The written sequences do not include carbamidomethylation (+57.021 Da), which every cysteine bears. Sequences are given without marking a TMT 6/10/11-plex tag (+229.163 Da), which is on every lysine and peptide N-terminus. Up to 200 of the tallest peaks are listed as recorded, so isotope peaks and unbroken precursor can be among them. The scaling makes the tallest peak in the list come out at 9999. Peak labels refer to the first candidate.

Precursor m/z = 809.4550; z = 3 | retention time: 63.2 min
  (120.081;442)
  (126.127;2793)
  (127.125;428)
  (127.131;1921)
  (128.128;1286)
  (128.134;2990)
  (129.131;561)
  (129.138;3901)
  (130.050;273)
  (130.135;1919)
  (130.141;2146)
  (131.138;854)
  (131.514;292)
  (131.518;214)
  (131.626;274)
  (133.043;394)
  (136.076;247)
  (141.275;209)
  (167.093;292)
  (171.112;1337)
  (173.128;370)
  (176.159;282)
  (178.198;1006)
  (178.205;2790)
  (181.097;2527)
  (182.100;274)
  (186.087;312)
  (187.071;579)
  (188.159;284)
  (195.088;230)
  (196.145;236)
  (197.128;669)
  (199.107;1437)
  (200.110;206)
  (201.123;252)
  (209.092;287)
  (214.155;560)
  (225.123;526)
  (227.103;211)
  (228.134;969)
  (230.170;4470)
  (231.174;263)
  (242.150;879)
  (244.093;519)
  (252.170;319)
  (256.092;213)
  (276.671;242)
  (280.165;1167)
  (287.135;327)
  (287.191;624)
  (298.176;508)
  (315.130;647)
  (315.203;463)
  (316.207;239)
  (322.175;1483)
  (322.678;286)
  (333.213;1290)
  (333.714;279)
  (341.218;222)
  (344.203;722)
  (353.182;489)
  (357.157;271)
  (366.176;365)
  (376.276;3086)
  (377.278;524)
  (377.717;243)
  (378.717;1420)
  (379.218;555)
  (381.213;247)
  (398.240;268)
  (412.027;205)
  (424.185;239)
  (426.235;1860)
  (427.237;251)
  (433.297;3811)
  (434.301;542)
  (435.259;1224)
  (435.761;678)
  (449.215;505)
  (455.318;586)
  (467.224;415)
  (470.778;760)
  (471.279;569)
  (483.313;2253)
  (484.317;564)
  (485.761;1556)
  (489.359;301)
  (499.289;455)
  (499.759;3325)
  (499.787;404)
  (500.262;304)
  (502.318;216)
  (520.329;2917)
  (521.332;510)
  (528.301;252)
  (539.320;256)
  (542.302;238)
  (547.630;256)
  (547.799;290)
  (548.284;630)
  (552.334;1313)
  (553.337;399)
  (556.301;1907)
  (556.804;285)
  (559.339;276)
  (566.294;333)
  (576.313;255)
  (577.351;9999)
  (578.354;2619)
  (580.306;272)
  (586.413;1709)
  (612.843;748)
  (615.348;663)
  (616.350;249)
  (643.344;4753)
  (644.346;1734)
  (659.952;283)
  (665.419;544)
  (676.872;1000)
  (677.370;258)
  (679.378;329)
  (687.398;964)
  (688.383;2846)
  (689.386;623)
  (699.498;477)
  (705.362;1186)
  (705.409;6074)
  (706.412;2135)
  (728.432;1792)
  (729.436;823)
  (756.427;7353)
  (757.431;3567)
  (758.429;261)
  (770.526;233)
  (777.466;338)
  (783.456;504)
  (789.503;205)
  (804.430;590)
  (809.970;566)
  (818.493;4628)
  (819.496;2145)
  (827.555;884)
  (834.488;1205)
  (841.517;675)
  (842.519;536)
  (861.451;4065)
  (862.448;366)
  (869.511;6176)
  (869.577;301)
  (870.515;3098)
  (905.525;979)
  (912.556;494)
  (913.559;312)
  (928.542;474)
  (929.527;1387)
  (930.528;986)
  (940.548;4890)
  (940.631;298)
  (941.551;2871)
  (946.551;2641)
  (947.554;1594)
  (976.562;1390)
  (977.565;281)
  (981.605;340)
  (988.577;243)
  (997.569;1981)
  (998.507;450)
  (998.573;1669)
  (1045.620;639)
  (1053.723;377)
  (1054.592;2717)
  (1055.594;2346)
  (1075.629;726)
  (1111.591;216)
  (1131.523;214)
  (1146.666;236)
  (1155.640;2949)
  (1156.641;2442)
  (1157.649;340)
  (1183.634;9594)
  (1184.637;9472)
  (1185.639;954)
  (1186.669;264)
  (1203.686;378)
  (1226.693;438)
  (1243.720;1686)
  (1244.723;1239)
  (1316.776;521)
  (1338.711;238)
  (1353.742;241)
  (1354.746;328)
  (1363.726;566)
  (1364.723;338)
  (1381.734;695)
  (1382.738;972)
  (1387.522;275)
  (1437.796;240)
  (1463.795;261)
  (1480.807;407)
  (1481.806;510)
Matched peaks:
reporter ion 126.13
reporter ion 127.13
reporter ion 127.13
reporter ion 128.13
reporter ion 128.13
reporter ion 129.13
reporter ion 129.14
reporter ion 130.14
reporter ion 130.14
reporter ion 131.14
imm. C(cam) 133.04
internal PT-CO 171.11
internal TV-CO 173.13
internal PT-H2O 181.10
internal PT-H2O isotope 182.10
internal QG 186.09
internal GE 187.07
internal PV 197.13
internal PT 199.11
internal PT isotope 200.11
internal TV 201.12
internal EP-H2O 209.09
internal QL-CO 214.16
internal EP 227.10
internal VQ 228.13
cleaved tag 230.17
cleaved tag isotope 231.17
internal QL 242.15
internal GGE 244.09
internal PTV-H2O 280.17
b1 287.19
internal PTV 298.18
internal AGGE 315.13
internal VQL 341.22
y5-H2O 2+ 344.20
internal PVC 357.16
y1 376.28
y1 isotope 377.28
internal PTVQ 426.24
internal PTVQ isotope 427.24
y2 433.30
y2 isotope 434.30
a3 455.32
b3 483.31
b3 isotope 484.32
y3-H2O 502.32
y3 520.33
y3 isotope 521.33
internal PTVQL 539.32
y4-H2O 559.34
y4 577.35
y4 isotope 578.35
a4 615.35
a4 isotope 616.35
b4 643.34
b4 isotope 644.35
y5-H2O 687.40
y5-NH3 688.38
y5-NH3 isotope 689.39
y5 705.41
y5 isotope 706.41
a5 728.43
a5 isotope 729.44
b5 756.43
b5 isotope 757.43
b5 2nd isotope 758.43
y6 818.49
y6 isotope 819.50
a6 841.52
a6 isotope 842.52
b6 869.51
b6 isotope 870.52
a7 912.56
a7 isotope 913.56
y7-H2O 928.54
y7-NH3 929.53
y7-NH3 isotope 930.53
b7 940.55
b7 isotope 941.55
y7 946.55
y7 isotope 947.55
b8 997.57
b8 isotope 998.57
y8 1045.62
b9 1054.59
b9 isotope 1055.59
y9 1146.67
a10 1155.64
a10 isotope 1156.64
a10 2nd isotope 1157.65
b10 1183.63
b10 isotope 1184.64
b10 2nd isotope 1185.64
y10-NH3 1226.69
y10 1243.72
y10 isotope 1244.72
a12 1353.74
y11-H2O 1354.75
b12-H2O 1363.73
b12-H2O isotope 1364.72
b12 1381.73
b12 isotope 1382.74
b13 1480.81
b13 isotope 1481.81
Plausible peptides:
1) GPVCLLAGGEPTVQLQGSGK (confidence 0.99)
Formula: C100[13C]8H182N26[15N]2O32S; Mass error: +1.1 ppm; Matched intensity: 76%; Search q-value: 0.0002; Protein match: Glycerate kinase (Glyctk, Q8QZY2); Position in protein: 400-419; Taxon: Mus musculus; Order not fixed by the main ion series: P2-V3

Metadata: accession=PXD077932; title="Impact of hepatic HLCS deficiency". The sample comes from Mus musculus. The sample: run type: fraction series; material: liver; genotype: Hlcs floxed; time: 24 h fasted; tmt mix: eGFP-injected control and iCre-injected Hlcs liver knockout; fraction: 10. The proteins were cleaved with trypsin. Instrument = Orbitrap Fusion Lumos; fragmentation = HCD.